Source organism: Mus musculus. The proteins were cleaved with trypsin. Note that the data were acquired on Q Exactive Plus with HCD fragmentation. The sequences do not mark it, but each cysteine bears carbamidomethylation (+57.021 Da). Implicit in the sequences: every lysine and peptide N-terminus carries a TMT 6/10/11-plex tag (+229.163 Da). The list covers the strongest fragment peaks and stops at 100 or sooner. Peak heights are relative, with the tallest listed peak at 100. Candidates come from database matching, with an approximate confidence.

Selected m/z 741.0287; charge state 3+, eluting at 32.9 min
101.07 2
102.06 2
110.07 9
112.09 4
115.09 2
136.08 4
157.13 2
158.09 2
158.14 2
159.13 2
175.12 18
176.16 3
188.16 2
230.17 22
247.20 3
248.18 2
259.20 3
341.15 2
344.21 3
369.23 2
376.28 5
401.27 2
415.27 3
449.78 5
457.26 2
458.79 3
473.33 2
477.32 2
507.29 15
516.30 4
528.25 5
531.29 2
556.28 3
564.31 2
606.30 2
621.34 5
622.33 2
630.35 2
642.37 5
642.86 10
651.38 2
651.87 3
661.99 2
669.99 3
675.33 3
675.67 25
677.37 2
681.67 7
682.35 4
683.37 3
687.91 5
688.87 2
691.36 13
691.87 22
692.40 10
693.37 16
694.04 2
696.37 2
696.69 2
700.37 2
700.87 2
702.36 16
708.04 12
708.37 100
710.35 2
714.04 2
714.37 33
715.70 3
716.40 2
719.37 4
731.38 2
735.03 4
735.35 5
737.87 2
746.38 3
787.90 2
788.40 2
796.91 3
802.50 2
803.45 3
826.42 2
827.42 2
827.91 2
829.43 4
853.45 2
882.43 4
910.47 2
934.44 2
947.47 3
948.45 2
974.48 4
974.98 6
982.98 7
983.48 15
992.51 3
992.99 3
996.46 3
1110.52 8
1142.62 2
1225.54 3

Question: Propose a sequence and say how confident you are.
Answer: NQKS(+79.97)DNNYSTLNER - 0.99

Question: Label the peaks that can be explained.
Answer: 101.07 = imm. Q; 102.06 = imm. E; 112.09 = imm. R-NH3; 136.08 = imm. Y; 158.09 = y1-NH3; 175.12 = y1; 230.17 = cleaved tag; 344.21 = b1; 415.27 = b3++; 449.78 = b4-H3PO4++; 507.29 = b5-H3PO4++; 531.29 = y4; 556.28 = b5++; 564.31 = b6-H3PO4++; 621.34 = b7-H3PO4++; 708.37 = p-H3PO4+++; 719.37 = y6; 735.03 = p-H2O+++; 735.35 = p-NH3+++; 746.38 = b9-H3PO4++; 796.91 = b10-H3PO4++; 826.42 = y12-H3PO4++; 853.45 = b11-H3PO4++; 882.43 = y7; 910.47 = b12-H3PO4++; 996.46 = y8; 1110.52 = y9; 1225.54 = y10

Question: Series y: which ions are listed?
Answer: y1, y4, y6, y7, y8, y9 and y10.

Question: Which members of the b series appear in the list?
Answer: b1, b3 and b5.